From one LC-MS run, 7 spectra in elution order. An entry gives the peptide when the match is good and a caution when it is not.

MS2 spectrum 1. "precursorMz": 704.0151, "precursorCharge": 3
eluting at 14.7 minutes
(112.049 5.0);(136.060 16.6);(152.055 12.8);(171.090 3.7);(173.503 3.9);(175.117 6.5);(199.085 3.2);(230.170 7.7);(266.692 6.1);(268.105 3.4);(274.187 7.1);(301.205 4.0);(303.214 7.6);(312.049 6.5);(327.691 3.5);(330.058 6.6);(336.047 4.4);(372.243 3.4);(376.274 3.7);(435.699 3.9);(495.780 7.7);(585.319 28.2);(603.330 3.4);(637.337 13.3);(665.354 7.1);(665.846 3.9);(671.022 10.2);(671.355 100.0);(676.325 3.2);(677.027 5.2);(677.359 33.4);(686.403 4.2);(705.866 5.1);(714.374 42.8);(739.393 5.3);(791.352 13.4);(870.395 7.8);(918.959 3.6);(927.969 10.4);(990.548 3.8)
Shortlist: {"(+229.16)-AASGS(+79.97)PGPGEGSAGGEK(+229.16)R": "80%", "(+229.16)-AAS(+79.97)GSPGPGEGSAGGEK(+229.16)R": "10%"}
Species: Homo sapiens
Ions assigned under the best match:
671.355 → p-H3PO4+++
714.374 → y13++
585.319 → b5-H3PO4
637.337 → y11++
230.170 → intact tag
495.780 → y8++
175.117 → y1
266.692 → y2++
739.393 → b7-H3PO4
705.866 → y13-NH3++
301.205 → b1
665.846 → y12++
990.548 → y8
372.243 → b2

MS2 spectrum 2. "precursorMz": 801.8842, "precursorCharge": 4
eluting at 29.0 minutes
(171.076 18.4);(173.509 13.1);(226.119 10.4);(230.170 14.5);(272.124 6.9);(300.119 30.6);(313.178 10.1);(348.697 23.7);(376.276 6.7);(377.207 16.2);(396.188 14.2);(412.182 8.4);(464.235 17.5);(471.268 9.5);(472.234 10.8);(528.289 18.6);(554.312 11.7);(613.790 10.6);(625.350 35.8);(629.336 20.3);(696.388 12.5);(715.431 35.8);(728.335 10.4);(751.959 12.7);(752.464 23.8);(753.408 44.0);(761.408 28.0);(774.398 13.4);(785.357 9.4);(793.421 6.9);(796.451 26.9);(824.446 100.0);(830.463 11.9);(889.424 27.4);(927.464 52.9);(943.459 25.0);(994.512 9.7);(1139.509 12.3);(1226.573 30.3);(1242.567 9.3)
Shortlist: {"(+229.16)-GPP(+15.99)GAAGAP(+15.99)GPQGFQGP(+15.99)AGEP(+15.99)GEP(+15.99)GQTGPAGAR": "20%", "(+229.16)-GPP(+15.99)GAAGAP(+15.99)GP(+15.99)QGFQGPAGEP(+15.99)GEP(+15.99)GQTGPAGAR": "20%"}
Ions assigned under the best match:
824.446 → b8
927.464 → y10
753.408 → b7
625.350 → b5
300.119 → int. GEP(+15.99)
1226.573 → y13
796.451 → a8
629.336 → y7
528.289 → y6
171.076 → int. P(+15.99)G
464.235 → y10++
230.170 → intact tag
396.188 → int. P(+15.99)GPQ
696.388 → b6
554.312 → b4
613.790 → y13++
226.119 → int. PQ
994.512 → b10
471.268 → y5

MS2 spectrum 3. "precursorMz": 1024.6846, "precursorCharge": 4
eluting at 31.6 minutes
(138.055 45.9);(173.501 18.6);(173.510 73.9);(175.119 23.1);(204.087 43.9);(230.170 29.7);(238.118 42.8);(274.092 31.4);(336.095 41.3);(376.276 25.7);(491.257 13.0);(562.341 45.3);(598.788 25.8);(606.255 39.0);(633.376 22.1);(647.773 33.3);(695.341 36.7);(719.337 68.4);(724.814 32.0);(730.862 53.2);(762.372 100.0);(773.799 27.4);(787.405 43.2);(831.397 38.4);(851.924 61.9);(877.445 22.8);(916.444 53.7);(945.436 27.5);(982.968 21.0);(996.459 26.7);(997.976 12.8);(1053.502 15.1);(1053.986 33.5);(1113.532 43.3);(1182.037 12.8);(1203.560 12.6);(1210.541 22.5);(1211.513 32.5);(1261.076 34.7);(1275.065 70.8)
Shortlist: {"(+229.16)-GSETDGRDQTIALEEC(+57.02)NQEGEPGT(+79.97)PANS(+79.97)PSSTSQR at M+1": "95%"}
Modifications: a TMT 6/10/11-plex tag on the N-terminus, carbamidomethylation on C16, phosphorylation on T24 and phosphorylation on S28; Calculated monoisotopic mass: 4093.7048 Da; Species: Homo sapiens
Ions assigned:
762.372 → y7
1275.065 → b21++
719.337 → b5
851.924 → b14++
916.444 → b15++
730.862 → b12++
1113.532 → y11-H3PO4
787.405 → b13++
336.095 → int. PGT(+79.97)
606.255 → y11++
831.397 → y8-H3PO4
695.341 → b11++
647.773 → y12-H3PO4++
1211.513 → y11
724.814 → y14-H3PO4++
230.170 → intact tag
945.436 → y9-H3PO4
773.799 → y14++
996.459 → b16++
175.119 → y1
1210.541 → b20++
491.257 → y4
1182.037 → b19++

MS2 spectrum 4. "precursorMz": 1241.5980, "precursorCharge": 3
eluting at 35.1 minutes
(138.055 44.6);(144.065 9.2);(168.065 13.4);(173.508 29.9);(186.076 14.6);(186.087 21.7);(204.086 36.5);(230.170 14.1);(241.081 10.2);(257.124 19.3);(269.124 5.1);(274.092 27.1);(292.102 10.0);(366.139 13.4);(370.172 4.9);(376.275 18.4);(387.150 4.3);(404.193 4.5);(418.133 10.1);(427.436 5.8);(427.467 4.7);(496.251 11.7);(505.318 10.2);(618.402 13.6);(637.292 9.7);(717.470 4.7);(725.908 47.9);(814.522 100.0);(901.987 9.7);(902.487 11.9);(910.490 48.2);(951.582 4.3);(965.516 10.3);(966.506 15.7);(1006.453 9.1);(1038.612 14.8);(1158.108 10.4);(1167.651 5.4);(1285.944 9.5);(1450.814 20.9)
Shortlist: {"NAAFGQSGGAGSDSNSPGNVQPNSAPSVESHPVLEK(+229.16)": "90%"}
Modifications: a TMT 6/10/11-plex tag on K36; Calculated monoisotopic mass: 3721.7771 Da; Species: Homo sapiens
Ions assigned:
814.522 → y5
910.490 → y15++
725.908 → y11++
186.087 → b2
1450.814 → y11
257.124 → b3
376.275 → y1
1038.612 → y7
230.170 → intact tag
618.402 → y3
496.251 → int. PGNVQ
1158.108 → y20++
965.516 → y16-H2O++
505.318 → y2
637.292 → int. PSVESH
1167.651 → y8
269.124 → int. PGN
370.172 → int. PNSA
717.470 → y4
404.193 → b4
951.582 → y6

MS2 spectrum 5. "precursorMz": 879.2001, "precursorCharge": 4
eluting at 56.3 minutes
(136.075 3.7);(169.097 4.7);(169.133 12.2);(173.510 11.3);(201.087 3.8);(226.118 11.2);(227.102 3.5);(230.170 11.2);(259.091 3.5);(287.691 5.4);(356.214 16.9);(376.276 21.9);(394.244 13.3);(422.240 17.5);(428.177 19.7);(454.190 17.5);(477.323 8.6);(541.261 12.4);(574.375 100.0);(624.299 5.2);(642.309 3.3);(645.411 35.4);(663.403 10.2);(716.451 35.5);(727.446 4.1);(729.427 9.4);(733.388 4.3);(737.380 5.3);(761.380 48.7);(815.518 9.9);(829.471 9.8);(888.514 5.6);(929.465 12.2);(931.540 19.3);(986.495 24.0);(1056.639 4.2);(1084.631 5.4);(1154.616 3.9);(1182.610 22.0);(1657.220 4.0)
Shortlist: {"(+229.16)-GS(+79.97)PPLPAGPVPSQDITLSSEEEAEVAAPTK(+229.16) at M+1": "90%"}
Modifications: a TMT 6/10/11-plex tag on the N-terminus, phosphorylation on S2 and a TMT 6/10/11-plex tag on K30; Calculated monoisotopic mass: 3511.7741 Da; Species: Homo sapiens
Ions assigned:
574.375 → y3
761.380 → b5
716.451 → y5
645.411 → y4
986.495 → b8
1182.610 → b10
376.276 → y1
428.177 → int. PSQD
422.240 → int. PAGPV
454.190 → b2
356.214 → b2-H3PO4
541.261 → int. PSQDI
929.465 → b7
226.118 → int. PAG
230.170 → intact tag
663.403 → b5-H3PO4
815.518 → y6
477.323 → y2
888.514 → b8-H3PO4
1084.631 → b10-H3PO4
287.691 → y3++
624.299 → int. PVPSQD
169.097 → int. PA
733.388 → a5
1154.616 → a10
201.087 → int. EA
259.091 → int. EE
642.309 → int. PSQDIT

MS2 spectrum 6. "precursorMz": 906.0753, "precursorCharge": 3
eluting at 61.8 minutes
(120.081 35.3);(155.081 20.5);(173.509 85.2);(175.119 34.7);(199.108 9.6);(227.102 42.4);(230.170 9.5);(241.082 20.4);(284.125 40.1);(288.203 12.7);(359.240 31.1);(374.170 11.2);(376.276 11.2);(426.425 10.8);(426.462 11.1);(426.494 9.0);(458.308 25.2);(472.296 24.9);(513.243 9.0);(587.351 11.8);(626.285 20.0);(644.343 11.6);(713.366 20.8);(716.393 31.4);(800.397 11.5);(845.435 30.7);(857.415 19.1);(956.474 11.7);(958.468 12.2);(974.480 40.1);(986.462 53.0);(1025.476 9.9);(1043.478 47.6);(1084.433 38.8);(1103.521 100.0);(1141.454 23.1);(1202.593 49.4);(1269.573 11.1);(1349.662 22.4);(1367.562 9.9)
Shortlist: {"(+229.16)-Q(+0.98)LGDS(+79.97)SGEGPEFVEEEEEVALR": "90%"}
Modifications: a TMT 6/10/11-plex tag on the N-terminus, deamidation on Q1 and phosphorylation on S5; Calculated monoisotopic mass: 2715.2003 Da; Species: Homo sapiens
Ions assigned:
1103.521 → y9
986.462 → b8-H3PO4
1202.593 → y10
1043.478 → b9-H3PO4
227.102 → int. PE
974.480 → y8
284.125 → int. EGP
1084.433 → b8
120.081 → imm(F)
175.119 → y1
716.393 → y6
359.240 → y3
845.435 → y7
458.308 → y4
472.296 → b2
1141.454 → b9
1349.662 → y11
713.366 → b5-H3PO4
155.081 → int. GP
857.415 → b7-H3PO4
288.203 → y2
587.351 → y5
956.474 → y8-H2O
644.343 → b4
800.397 → b6-H3PO4
374.170 → int. PEF
1269.573 → b11-H3PO4
1367.562 → b11
199.108 → int. PE-CO
230.170 → intact tag

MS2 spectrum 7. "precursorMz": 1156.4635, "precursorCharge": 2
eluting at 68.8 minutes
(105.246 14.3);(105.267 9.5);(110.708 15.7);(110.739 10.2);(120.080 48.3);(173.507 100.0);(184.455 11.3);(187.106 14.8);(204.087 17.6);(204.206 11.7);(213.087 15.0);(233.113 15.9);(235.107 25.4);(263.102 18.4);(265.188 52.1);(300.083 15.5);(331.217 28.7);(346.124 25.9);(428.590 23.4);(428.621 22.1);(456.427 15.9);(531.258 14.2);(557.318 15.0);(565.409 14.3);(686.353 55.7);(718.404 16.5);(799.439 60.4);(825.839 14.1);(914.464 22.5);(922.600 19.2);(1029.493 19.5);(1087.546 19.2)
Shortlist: {"(+229.16)-TPEELDDS(+79.97)DFETEDFDV": "55%", "(+229.16)-TPEELDDSDFET(+79.97)EDFDV": "35%"}
Species: Homo sapiens
Ions assigned under the best match:
799.439 → b5
686.353 → b4
120.080 → imm(F)
331.217 → b1
346.124 → int. TED
914.464 → b6
1029.493 → b7
233.113 → y2
557.318 → b3

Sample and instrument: The sample was sourced from Homo sapiens. Phosphoproteomic comparison of non-functioning pituitary neuroendocrine tumours grouped as non-invasive/non-recurrent, invasive and recurrent, aiming to find phosphorylation markers of recurrence after surgery. Tumour lysates were pooled per subgroup, TMT 4-plex labelled, combined, fractionated into 12 fractions and each fraction run in duplicate. Sample conditions: material: pituitary tumour tissue; clinical group: non-functioning pituitary tumour; extract: TiO2 phosphopeptide enrichment; tmt channels: non-invasive/non-recurrent (126), invasive (127, 129), recurrent (130); fraction: bRPLC fraction 8. Digest: trypsin. Recorded with HCD fragmentation (instrument: LTQ Orbitrap).